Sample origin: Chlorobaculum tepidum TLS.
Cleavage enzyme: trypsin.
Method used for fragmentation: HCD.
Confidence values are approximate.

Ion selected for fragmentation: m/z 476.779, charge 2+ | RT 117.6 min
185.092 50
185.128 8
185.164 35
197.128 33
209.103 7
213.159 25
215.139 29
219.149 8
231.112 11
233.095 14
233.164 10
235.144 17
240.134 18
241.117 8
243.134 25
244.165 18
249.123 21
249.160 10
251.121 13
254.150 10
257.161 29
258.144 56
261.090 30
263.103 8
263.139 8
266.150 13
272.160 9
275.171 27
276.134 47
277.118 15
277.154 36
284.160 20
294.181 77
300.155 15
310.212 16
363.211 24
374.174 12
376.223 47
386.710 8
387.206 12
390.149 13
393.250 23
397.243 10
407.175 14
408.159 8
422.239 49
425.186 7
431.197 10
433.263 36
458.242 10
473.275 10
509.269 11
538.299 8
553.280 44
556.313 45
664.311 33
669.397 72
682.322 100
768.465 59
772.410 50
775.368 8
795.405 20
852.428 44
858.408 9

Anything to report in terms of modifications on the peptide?
No, nothing to report.

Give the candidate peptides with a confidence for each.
{"SPVLYVFK": "99%"}

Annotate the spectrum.
- b2, 185.092
- b3-H2O, 266.150
- y2-NH3, 277.154
- b3, 284.160
- y2, 294.181
- int PVL, 310.212
- y3-NH3, 376.223
- y3, 393.250
- b4, 397.243
- y7++, 433.263
- int PVLY, 473.275
- y4-H2O, 538.299
- y4, 556.313
- y5, 669.397
- y6, 768.465